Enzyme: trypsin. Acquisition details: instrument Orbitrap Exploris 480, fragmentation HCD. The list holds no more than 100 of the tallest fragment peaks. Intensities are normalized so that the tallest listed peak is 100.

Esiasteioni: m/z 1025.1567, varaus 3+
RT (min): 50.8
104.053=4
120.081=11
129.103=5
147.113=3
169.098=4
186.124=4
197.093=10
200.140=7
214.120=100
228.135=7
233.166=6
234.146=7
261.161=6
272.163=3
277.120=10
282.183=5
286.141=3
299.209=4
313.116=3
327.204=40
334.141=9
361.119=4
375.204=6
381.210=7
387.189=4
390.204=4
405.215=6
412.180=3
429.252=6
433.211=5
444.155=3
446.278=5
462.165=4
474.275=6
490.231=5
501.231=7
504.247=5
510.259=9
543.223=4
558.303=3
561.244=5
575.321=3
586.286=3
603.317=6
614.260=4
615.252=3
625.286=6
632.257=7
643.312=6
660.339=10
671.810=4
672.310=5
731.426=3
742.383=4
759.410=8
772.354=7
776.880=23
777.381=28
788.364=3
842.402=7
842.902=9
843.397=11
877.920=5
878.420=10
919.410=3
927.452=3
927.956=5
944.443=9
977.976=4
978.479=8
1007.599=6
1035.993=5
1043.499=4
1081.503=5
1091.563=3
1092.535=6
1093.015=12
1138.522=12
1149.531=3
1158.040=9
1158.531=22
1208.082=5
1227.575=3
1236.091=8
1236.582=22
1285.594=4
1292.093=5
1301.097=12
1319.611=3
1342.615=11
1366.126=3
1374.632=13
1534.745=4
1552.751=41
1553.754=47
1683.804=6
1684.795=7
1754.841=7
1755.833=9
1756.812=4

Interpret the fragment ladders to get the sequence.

Converting the precursor at m/z 1025.1567 (3+) to neutral mass gives 3072.448 Da.

y ions read from the C-terminal end; the starting point is water plus a proton (19.018):
y1 147.113: +128.095 = K
y2 234.146: +87.033 = S
y3 381.210: +147.064 = F
y4 510.259: +129.049 = E
y5 625.286: +115.027 = D
y6 772.354: +147.068 = F
y7 843.397: +71.043 = A
y8 944.443: +101.046 = T
y9 1081.503: +137.060 = H
y10 1138.522: +57.019 = G
y11 1285.594: +147.072 = F
y12 1342.615: +57.021 = G
y14 1552.751: +210.136 = a gap, perhaps L/I + P
y15 1683.804: +131.053 = M
y16 1754.841: +71.037 = A
Mass difference, last y ion to MH+: 1318.61 = unidentified residues

b series (read from the N-terminus; start 1.007, a proton):
b2 214.120: +213.113 = a gap, perhaps G + R, or N + V
b3 327.204: +113.084 = L/I
b4 474.275: +147.071 = F
b5 603.317: +129.042 = E
b6 660.339: +57.022 = G
b7 759.410: +99.071 = V

Given the precursor mass, the b ion at 759.410 and the y ion at 1754.841 break bonds that are 560.21 apart: unidentified residues

So far the sequence reads [gap 213.113]LFEGV[gap 560.21]AM[gap 210.136]GFGHTAFDEFSK, with masses in place of the unread parts. Read L as L or I.

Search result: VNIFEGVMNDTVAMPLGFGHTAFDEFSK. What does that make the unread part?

213.113: VN, 213.111 by calculation
560.21: MNDTV, 560.226 by calculation
210.136: PL, 210.137 by calculation
The whole peptide comes to 3072.436 Da, against 3072.448 measured.

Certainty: 99%
Peak identities:
mz,ion
104.053,Imm-M
120.081,Imm-F
129.103,y(1)-H2O
147.113,y(1)
186.124,a(2)
197.093,b(2)-NH3
200.140,int(NI-CO)
214.120,b(2)
228.135,int(NI)
233.166,int(IF-CO)
234.146,y(2)
261.161,int(IF)
272.163,int(TVA)
277.120,int(FE)
286.141,int(EGV)
299.209,a(3)
327.204,b(3)
334.141,int(FEG)
361.119,int(MND)
375.204,int(NIF)
381.210,y(3)
387.189,int(DTVA)
390.204,int(IFE)
433.211,int(FEGV)
446.278,a(4)
462.165,int(MNDT)
474.275,b(4)
504.247,int(NIFE)
510.259,y(4)
575.321,a(5)
586.286,b(5)-NH3
603.317,b(5)
625.286,y(5)
643.312,b(6)-NH3
660.339,b(6)
671.810,y(12)++
672.310,y(12)++ isotope
742.383,b(7)-NH3
759.410,b(7)
772.354,y(6)
776.880,y(14)++
777.381,y(14)++ isotope
842.402,y(15)++
842.902,y(15)++ isotope
843.397,y(7)
877.920,y(16)++
878.420,y(16)++ isotope
927.452,y(17)++
927.956,y(17)++ isotope
944.443,y(8)
977.976,y(18)++
978.479,y(18)++ isotope
1081.503,y(9)
1138.522,y(10)
1149.531,y(21)-NH3++
1158.040,y(21)++
1227.575,y(23)-NH3++
1236.091,y(23)++
1236.582,y(23)++ isotope
1285.594,y(11)
1292.093,y(24)-NH3++
1342.615,y(12)
1534.745,y(14)-H2O
1552.751,y(14)
1553.754,y(14) isotope
1683.804,y(15)
1684.795,y(15) isotope
1754.841,y(16)
1755.833,y(16) isotope